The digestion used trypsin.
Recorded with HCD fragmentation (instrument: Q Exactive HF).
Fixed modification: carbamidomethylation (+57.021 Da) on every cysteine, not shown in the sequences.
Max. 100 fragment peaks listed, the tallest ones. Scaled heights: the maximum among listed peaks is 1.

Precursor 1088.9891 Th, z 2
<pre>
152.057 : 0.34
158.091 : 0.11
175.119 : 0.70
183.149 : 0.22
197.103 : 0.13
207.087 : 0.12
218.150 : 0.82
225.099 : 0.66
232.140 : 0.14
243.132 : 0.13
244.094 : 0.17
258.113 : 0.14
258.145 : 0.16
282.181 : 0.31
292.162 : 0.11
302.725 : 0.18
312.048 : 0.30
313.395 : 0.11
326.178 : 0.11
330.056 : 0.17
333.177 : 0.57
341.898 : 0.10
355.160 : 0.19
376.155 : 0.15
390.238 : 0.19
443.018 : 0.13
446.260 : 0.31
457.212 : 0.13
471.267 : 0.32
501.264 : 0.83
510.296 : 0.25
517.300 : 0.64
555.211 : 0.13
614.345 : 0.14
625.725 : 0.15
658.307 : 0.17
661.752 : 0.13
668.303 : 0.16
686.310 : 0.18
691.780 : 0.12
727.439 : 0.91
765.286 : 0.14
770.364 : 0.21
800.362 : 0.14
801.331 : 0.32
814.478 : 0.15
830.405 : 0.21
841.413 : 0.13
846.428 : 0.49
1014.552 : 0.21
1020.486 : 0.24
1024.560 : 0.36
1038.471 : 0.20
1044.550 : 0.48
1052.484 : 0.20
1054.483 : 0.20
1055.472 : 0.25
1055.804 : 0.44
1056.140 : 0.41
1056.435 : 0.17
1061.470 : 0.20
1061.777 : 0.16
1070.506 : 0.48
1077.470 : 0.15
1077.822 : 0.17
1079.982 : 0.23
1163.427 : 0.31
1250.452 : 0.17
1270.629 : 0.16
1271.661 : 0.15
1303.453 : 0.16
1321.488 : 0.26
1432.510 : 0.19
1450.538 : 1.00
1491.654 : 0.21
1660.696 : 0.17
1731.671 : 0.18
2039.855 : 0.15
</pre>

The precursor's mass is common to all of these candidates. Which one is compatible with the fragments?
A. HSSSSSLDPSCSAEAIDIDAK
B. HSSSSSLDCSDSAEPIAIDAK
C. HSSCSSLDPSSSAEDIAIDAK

Select B (HSSSSSLDCSDSAEPIAIDAK). The counts of b and y ions that match are 7 for A, 16 for B and 6 for C.

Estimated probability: 99%
Explained peaks:
  197.103 a2
  207.087 b2-H2O
  218.150 y2
  225.099 b2
  282.181 int PIA
  333.177 y3
  446.260 y4
  510.296 int PIAID
  517.300 y5
  555.211 b6-H2O
  625.725 b12^2
  668.303 b7-H2O
  686.310 b7
  727.439 y7
  765.286 b15-H2O^2
  801.331 b8
  1014.552 y10
  1079.982 precursor-H2O^2
  1163.427 b11
  1250.452 b12
  1321.488 b13
  1432.510 b14-H2O
  1450.538 b14
  1491.654 y14
  1660.696 b16